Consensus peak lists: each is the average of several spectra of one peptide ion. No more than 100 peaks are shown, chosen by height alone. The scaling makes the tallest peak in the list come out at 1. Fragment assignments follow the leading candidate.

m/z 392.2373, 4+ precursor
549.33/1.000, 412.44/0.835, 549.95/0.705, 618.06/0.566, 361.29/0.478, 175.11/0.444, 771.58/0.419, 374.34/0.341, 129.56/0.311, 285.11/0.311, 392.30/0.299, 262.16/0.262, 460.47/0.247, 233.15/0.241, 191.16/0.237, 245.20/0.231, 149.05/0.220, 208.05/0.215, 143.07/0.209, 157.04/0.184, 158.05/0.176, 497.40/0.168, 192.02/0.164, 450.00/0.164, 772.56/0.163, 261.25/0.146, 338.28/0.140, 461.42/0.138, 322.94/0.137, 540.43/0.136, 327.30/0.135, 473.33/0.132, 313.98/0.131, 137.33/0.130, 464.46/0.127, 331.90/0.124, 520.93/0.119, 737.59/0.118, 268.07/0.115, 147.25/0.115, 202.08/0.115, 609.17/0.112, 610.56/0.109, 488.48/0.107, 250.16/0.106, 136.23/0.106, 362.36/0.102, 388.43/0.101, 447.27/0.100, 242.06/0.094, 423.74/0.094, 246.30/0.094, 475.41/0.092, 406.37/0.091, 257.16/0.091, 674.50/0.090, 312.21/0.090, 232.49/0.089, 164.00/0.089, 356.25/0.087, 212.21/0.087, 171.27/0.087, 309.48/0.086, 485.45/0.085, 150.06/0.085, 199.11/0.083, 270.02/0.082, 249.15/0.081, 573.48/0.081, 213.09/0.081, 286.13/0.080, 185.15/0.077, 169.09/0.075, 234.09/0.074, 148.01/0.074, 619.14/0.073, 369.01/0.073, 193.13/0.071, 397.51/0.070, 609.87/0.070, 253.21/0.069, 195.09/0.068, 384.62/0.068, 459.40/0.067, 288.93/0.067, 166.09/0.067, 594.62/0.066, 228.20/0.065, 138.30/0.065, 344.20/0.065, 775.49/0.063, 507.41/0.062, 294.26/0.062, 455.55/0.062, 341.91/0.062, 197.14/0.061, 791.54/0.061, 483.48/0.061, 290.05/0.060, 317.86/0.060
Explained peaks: 175.11 is y1; 185.15 is b2; 262.16 is y2; 361.29 is y3; 362.36 is y3 M+1; 412.44 is y11+++; 460.47 is y4; 464.46 is y8++; 497.40 is b9++; 520.93 is y9++; 549.33 is y10++; 573.48 is y5; 618.06 is y11++; 674.50 is y6; 771.58 is y7; 772.56 is y7 M+1
Suggested sequence: LAFHGLRPTLVVSR
Est. probability: 99%
Mods: none; Calculated monoisotopic mass: 1564.9202 Da; Intensity explained: 34%; Order not fixed by the main ion series: L1-A2

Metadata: This sample is of Zea mays origin. The method of fragmentation was HCD. MS2 resolution: low (0.5 m/z tolerance).